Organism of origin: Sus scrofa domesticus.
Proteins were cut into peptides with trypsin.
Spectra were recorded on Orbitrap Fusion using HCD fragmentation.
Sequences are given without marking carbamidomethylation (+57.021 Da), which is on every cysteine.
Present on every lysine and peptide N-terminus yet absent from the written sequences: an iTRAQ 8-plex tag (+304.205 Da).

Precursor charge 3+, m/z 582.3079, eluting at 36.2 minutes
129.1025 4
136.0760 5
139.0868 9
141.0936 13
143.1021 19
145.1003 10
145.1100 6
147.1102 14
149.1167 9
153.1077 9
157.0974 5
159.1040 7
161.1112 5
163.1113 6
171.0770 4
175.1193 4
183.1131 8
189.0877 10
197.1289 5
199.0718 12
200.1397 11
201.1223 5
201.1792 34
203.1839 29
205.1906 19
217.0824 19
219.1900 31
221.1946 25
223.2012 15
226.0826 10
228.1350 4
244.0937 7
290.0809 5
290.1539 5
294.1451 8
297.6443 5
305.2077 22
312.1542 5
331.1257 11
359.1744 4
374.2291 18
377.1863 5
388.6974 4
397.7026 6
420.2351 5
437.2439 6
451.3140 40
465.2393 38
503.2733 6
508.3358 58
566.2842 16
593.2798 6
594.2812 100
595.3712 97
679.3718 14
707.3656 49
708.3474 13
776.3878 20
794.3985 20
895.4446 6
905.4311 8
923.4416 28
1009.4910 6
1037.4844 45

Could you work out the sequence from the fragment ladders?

The uncharged mass of the precursor at m/z 582.3079 (3+) is 1743.902 Da.

y series, read from the C-terminus, starting from water plus a proton (19.018):
y1 451.3140: +432.2962 = K(+304.21)
y2 508.3358: +57.0218 = G
y3 595.3712: +87.0354 = S
MH+ exceeds the last y ion by 1149.54, corresponding to a stretch that the mass alone does not identify

Series: b; read from: N-terminus; start: a proton (1.007):
b1 465.2393: +464.2320 = C(+57.02) with the terminal +304.21
b2 594.2812: +129.0419 = E
b3 707.3656: +113.0844 = L/I
b4 794.3985: +87.0329 = S
b5 923.4416: +129.0431 = E
b6 1037.4844: +114.0428 = N

The complement of y 595.3712 lies 113.06 from b 1037.4844: L/I

Peptide match CEISENISGK; calc. mass 1743.929 Da. These steps cannot tell L from I.

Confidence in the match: 90%
Ions assigned:
* 451.3140 = y1+
* 508.3358 = y2+
* 595.3712 = y3+
* 465.2393 = b1+
* 594.2812 = b2+
* 707.3656 = b3+
* 794.3985 = b4+
* 923.4416 = b5+
* 1037.4844 = b6+
* 776.3878 = b4-H2O+
* 905.4311 = b5-H2O+
* 437.2439 = a1+
* 566.2842 = a2+
* 679.3718 = a3+
* 895.4446 = a5+
* 1009.4910 = a6+
* 183.1131 = internal IS-H2O
* 189.0877 = internal SE-CO
* 199.0718 = internal SE-H2O
* 200.1397 = internal NI-CO
* 201.1223 = internal IS
* 217.0824 = internal SE
* 226.0826 = internal EN-H2O
* 228.1350 = internal NI
* 244.0937 = internal EN
* 331.1257 = internal SEN